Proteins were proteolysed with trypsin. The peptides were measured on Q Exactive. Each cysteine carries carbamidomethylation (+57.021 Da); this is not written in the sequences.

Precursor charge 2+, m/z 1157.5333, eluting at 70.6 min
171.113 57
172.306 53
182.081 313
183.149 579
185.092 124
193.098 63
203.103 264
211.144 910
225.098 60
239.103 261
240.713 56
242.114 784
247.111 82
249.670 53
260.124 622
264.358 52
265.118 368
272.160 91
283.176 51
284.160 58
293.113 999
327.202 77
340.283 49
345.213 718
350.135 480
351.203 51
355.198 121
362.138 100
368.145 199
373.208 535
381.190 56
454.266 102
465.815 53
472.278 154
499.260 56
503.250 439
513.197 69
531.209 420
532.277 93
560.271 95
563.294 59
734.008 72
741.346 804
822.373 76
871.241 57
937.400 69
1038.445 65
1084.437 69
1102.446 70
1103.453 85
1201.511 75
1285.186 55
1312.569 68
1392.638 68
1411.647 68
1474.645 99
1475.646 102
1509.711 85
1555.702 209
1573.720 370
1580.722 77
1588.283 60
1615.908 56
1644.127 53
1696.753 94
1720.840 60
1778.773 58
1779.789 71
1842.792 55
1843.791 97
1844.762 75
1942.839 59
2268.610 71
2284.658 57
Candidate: TTGIVM(+15.99)DSGDGVSHTVPIYEGY, high, 95%
Molecular formula: C100H152N24O37S
Monoisotopic mass: 2313.0471 Da
Matched intensity: 82%
Bond coverage: 11 of 21
Neutral mass: 2313.052 Da
Peptide ends: one end was not made by the enzyme
Order not fixed by the main ion series: M6-D7, S8-T15, P17-I18
Marked peaks:
  171.11 internal GI
  182.08 y1
  183.15 internal PI-CO
  185.09 b2-H2O
  203.10 b2
  211.14 internal PI
  225.10 internal SH
  239.10 y2
  242.11 b3-H2O
  247.11 internal VM(+15.99)
  260.12 b3
  265.12 internal YE-CO
  272.16 internal TGI
  293.11 internal YE
  345.21 a4
  350.14 y3-H2O
  355.20 b4-H2O
  362.14 internal VM(+15.99)D
  368.15 y3
  373.21 b4
  381.19 internal GVSH
  454.27 b5-H2O
  472.28 b5
  503.25 internal PIYE
  513.20 y4-H2O
  531.21 y4
  560.27 internal PIYEG
  741.35 y6
  1474.65 b15
  1475.65 b15 M+1
  1509.71 b16-CH4SO
  1555.70 b16-H2O
  1573.72 b16
  1580.72 y15
  1842.79 y17
  1843.79 y17 M+1